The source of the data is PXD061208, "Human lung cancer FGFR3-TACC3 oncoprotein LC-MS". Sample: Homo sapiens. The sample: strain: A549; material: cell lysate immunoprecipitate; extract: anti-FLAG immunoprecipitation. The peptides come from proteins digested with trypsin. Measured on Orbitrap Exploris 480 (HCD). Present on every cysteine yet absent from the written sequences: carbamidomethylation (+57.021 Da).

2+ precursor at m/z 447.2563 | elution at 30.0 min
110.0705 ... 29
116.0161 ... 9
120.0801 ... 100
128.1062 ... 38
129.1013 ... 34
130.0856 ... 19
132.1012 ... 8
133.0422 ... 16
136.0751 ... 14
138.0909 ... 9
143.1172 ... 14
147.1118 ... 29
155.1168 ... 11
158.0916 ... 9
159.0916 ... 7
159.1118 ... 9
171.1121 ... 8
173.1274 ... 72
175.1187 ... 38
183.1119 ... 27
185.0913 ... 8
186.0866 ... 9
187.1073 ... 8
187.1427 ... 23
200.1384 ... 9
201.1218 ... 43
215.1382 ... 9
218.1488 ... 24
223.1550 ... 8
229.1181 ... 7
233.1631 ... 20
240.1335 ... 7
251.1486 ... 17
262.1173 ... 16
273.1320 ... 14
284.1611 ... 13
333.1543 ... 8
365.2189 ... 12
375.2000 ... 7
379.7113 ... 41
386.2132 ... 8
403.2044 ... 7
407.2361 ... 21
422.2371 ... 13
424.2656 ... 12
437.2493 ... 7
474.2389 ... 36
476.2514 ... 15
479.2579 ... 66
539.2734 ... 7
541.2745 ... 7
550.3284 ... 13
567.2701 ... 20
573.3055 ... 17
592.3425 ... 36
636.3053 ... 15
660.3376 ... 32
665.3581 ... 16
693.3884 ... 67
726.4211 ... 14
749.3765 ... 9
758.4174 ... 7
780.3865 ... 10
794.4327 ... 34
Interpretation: VTTLGGFAK (99%)
Calculated monoisotopic mass: 892.5018 Da; Precursor mass error: -4.2 ppm; Intensity explained: 53%; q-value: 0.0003; Protein match: AT-rich interactive domain-containing protein 2 (ARID2, Q68CP9); Location: 54-62; Organism: Homo sapiens; Observed mass: 892.498 Da; Stretches of unproven order: none
Fragment assignments: 120.0801 [imm(F)] | 129.1013 [y1-H2O] | 130.0856 [y1-NH3] | 143.1172 [int(LG-CO)] | 147.1118 [y1] | 171.1121 [int(LG)] | 173.1274 [a2] | 183.1119 [b2-H2O] | 187.1427 [int(TL-CO)] | 200.1384 [y2-H2O] | 201.1218 [b2] | 215.1382 [int(TL)] | 218.1488 [y2] | 240.1335 [y5^2+] | 262.1173 [int(GGF)] | 284.1611 [b3-H2O] | 333.1543 [int(GGFA)] | 365.2189 [y3] | 375.2000 [int(LGGF)] | 422.2371 [y4] | 479.2579 [y5] | 592.3425 [y6] | 693.3884 [y7] | 794.4327 [y8]